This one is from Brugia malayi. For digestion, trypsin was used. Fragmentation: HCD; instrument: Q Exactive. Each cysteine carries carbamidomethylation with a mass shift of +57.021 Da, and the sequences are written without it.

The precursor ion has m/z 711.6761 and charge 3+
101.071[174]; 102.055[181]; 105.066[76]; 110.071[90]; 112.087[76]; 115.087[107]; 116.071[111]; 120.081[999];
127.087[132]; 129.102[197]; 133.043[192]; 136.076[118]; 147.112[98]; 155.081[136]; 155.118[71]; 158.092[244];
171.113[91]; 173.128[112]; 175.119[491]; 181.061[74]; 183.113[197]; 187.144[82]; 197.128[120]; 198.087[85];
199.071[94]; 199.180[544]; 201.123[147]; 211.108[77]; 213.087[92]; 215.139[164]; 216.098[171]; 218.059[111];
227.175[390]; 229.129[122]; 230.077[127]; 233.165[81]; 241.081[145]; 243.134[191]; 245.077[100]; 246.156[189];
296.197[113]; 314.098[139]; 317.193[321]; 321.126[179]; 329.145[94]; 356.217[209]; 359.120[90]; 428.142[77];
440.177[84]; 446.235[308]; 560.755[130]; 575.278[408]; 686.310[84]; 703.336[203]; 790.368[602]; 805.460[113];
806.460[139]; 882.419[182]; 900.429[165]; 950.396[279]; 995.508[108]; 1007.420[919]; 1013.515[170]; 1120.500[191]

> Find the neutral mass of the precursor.
2132.006 Da, i.e. (m/z − 1.00728) × 3.

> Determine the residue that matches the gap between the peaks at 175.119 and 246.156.
The difference is 71.037, which corresponds to alanine (A), residue mass 71.037.

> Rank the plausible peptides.
ILEVNDESLLGCSQEEAAR (high)

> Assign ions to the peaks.
101.071 = imm. Q; 102.055 = imm. E; 112.087 = imm. R-NH3; 133.043 = imm. C(cam); 158.092 = y1-NH3; 171.113 = int. LG; 173.128 = int. SL-CO; 175.119 = y1; 183.113 = int. SL-H2O; 198.087 = int. SQ-H2O; 199.180 = a2; 201.123 = int. SL; 215.139 = int. LE-CO; 216.098 = int. SQ; 218.059 = int. GC; 227.175 = b2; 229.129 = y2-NH3; 230.077 = int. ND; 243.134 = int. LE; 245.077 = int. DE; 246.156 = y2; 317.193 = y3; 329.145 = int. VND; 356.217 = b3; 359.120 = int. NDE; 446.235 = y4; 560.755 = y10^2; 575.278 = y5; 686.310 = y6-NH3; 703.336 = y6; 790.368 = y7; 882.419 = b8-H2O; 900.429 = b8; 950.396 = y8; 995.508 = b9-H2O; 1007.420 = y9; 1013.515 = b9; 1120.500 = y10

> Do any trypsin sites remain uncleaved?
Zero.

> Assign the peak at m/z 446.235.
The signal at m/z 446.235 corresponds to y4, namely the last 4 residues (EAAR), charge 1+.